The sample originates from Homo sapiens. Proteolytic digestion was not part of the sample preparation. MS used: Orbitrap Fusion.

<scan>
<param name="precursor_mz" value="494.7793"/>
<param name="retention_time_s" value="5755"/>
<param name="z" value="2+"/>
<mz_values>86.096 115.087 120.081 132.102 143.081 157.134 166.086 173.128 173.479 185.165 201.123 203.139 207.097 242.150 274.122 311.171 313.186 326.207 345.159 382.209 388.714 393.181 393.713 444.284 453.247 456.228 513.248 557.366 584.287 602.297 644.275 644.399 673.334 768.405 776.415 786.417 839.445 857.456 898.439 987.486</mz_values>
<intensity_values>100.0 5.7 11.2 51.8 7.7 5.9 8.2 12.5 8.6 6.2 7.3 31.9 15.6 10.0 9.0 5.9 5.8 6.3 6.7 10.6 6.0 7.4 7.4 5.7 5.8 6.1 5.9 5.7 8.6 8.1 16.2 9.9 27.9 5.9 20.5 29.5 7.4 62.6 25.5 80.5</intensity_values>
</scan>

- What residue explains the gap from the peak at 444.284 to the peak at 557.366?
  The two peaks differ by 113.082; this matches leucine or isoleucine (L/I), residue mass 113.084.

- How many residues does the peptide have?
  Peptide length = 11 residues.

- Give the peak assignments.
  imm L/I = 86.096 | a2 = 115.087 | y1 = 132.102 | b2 = 143.081 | internal-SL-CO = 173.128 | internal-SL = 201.123 | y2 = 203.139 | internal-LGA = 242.150 | b3 = 274.122 | internal-GALA = 313.186 | b4 = 345.159 | y5 = 444.284 | y6 = 557.366 | b7-H2O = 584.287 | b7 = 602.297 | y7 = 644.399 | b8 = 673.334 | b9-H2O = 768.405 | b9 = 786.417 | b10-H2O = 839.445 | b10 = 857.456

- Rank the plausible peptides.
  AAMASLGALAL
Estimated probability: 99%